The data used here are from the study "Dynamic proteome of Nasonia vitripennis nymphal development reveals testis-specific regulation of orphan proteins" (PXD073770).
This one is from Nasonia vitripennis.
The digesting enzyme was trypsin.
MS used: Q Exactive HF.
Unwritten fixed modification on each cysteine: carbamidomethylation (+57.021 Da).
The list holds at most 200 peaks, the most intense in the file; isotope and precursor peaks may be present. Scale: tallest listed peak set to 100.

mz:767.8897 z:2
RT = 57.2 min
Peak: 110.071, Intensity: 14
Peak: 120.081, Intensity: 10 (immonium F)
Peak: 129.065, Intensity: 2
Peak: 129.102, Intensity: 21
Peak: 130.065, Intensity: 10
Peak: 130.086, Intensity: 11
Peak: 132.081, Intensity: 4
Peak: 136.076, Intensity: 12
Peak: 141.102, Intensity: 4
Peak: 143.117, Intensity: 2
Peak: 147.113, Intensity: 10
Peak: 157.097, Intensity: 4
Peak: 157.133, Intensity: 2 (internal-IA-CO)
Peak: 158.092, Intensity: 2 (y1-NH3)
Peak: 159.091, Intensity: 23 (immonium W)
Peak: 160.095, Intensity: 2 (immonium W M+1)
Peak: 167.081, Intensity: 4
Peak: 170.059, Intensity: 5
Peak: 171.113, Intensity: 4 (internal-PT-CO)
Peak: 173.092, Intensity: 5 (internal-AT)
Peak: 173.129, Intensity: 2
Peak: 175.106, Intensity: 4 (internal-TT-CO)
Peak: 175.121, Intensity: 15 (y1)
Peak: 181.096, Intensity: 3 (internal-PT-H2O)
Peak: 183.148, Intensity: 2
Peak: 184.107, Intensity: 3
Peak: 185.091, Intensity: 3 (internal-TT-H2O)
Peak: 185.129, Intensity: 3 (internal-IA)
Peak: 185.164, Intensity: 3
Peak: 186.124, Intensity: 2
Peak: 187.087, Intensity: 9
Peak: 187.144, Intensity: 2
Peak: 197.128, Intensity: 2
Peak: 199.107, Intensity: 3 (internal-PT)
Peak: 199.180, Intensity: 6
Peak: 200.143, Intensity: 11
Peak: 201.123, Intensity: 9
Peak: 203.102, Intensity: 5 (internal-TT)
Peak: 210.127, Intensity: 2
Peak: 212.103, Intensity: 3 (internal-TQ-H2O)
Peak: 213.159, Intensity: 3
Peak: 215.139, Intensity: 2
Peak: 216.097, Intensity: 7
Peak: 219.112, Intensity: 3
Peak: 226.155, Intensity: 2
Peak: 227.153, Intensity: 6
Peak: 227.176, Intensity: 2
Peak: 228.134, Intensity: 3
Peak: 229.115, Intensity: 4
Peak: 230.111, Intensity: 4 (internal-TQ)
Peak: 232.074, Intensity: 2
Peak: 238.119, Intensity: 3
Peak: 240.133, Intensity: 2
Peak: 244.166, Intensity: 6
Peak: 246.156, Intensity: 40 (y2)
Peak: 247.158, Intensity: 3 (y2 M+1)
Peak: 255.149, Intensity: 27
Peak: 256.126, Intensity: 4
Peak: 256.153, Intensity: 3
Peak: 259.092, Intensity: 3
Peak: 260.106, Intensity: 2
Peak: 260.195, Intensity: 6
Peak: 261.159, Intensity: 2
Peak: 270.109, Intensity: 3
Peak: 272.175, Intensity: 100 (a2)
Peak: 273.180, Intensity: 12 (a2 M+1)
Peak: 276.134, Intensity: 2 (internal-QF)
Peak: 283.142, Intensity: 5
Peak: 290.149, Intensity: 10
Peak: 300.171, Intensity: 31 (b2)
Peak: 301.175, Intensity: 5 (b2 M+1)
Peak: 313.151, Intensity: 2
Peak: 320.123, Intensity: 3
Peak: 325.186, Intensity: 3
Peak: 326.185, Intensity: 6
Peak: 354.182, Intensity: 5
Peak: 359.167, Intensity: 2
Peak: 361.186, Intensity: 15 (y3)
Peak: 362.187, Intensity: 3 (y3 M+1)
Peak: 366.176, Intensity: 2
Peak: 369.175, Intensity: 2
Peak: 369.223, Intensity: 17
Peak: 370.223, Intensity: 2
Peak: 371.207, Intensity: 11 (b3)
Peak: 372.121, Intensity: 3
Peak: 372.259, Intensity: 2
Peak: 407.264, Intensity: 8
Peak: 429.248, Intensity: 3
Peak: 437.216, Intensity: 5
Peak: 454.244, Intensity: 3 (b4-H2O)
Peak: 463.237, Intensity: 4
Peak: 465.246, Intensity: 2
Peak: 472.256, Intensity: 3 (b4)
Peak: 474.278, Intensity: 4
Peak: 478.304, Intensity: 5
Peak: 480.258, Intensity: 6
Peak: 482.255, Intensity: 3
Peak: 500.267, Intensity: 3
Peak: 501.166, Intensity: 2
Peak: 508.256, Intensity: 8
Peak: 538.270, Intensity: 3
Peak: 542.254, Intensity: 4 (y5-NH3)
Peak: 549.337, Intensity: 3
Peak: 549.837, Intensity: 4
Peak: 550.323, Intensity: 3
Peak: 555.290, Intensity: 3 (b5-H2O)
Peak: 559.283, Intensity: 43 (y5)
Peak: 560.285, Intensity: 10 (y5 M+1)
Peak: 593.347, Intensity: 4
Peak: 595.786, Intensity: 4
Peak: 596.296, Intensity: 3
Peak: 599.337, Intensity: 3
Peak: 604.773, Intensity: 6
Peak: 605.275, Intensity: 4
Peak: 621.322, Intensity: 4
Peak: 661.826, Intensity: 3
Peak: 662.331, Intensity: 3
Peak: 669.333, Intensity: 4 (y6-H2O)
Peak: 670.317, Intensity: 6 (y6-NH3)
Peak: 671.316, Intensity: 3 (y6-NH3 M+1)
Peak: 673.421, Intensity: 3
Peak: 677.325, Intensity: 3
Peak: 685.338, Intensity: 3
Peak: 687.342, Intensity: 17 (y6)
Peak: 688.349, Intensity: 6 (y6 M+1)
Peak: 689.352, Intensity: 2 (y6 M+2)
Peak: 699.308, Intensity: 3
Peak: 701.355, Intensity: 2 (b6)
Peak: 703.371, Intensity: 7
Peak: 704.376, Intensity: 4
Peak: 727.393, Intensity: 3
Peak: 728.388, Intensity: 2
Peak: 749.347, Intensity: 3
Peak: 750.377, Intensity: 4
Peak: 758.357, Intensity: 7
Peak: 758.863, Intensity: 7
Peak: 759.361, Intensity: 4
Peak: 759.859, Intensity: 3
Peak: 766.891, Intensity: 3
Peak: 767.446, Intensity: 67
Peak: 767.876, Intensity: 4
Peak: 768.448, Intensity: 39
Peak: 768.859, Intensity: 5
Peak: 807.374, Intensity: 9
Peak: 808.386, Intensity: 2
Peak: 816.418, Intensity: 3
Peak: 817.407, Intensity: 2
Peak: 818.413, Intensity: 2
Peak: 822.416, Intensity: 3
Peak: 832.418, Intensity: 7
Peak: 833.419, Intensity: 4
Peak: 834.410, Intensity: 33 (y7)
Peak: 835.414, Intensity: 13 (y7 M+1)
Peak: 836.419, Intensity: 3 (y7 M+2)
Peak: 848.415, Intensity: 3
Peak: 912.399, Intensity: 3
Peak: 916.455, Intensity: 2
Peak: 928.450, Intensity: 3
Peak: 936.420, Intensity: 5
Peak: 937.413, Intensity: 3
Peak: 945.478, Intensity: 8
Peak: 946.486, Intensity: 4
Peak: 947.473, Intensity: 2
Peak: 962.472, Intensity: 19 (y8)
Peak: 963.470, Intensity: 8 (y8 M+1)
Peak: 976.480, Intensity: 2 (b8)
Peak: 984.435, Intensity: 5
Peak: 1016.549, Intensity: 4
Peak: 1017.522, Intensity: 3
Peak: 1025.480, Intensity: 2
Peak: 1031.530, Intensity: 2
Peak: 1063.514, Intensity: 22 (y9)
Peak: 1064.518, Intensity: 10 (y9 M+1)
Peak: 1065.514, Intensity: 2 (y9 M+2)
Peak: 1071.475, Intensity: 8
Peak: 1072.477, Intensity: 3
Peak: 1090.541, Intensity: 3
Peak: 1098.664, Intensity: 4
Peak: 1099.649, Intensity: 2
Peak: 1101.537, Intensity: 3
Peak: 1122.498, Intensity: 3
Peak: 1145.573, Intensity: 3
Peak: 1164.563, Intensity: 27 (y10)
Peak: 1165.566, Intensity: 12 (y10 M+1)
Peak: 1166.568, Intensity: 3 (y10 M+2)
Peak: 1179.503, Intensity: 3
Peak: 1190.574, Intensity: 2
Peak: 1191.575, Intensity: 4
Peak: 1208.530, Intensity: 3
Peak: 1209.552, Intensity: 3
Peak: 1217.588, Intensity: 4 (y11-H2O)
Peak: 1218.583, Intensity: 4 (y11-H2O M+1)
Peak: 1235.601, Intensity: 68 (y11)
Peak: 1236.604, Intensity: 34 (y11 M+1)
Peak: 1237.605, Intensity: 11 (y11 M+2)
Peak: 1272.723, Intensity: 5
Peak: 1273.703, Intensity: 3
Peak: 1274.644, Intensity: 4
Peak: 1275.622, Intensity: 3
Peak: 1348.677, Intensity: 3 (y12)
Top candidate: WIATTQFQPTDAR
How sure: 0.99
Could also be: -
Modified residues: none
Precursor error: +4.7 ppm
Matched intensity: 49%
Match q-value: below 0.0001
Neutral mass: 1533.765 Da
Order not fixed by the main ion series: P9-T10
Probable second peptide in the scan: DIVHSGLDYTMER/2 at m/z 768.36, with b4 (465.246), y5 (699.308), y9 (1071.475), y10 (1208.530)